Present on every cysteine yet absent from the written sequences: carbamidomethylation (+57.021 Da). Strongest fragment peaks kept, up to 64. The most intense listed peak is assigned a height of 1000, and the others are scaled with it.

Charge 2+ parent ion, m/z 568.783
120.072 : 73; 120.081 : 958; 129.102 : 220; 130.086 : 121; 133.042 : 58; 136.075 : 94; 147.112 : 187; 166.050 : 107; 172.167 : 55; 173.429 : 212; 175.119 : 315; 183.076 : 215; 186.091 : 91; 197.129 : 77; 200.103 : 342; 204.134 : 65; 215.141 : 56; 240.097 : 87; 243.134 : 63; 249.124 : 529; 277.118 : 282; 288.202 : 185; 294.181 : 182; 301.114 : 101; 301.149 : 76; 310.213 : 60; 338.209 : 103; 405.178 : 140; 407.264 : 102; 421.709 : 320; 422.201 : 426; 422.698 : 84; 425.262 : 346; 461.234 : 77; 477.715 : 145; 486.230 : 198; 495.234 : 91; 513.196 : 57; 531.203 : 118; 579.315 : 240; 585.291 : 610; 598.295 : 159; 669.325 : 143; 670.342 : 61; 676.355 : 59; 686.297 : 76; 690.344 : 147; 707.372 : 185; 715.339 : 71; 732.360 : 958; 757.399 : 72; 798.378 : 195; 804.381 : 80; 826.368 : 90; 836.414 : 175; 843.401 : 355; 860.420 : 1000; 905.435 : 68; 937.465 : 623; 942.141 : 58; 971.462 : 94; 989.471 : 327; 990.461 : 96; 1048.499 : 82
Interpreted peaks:
* 147.112 = y1+
* 294.181 = y2+
* 407.264 = y3+
* 579.315 = y5+
* 707.372 = y6+
* 836.414 = y7+
* 937.465 = y8+
* 200.103 = b2+
* 301.149 = b3+
* 990.461 = b9+
* 129.102 = y1-H2O+
* 130.086 = y1-NH3+
* 690.344 = y6-NH3+
* 1048.499 = y9-NH3+
* 183.076 = b2-NH3+
* 826.368 = b8-NH3+
* 301.114 = internal QGD
* 120.081 = Imm-F
Peptide: AQTEQGDIFK 99%
Cleavages seen: 7 of 9
Taxon: Homo sapiens
Residues the ladder does not order: A1-Q2, G6-D7

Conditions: The sample comes from Homo sapiens. Protein digestion was performed with trypsin. Fragmentation: HCD; instrument: Orbitrap Fusion.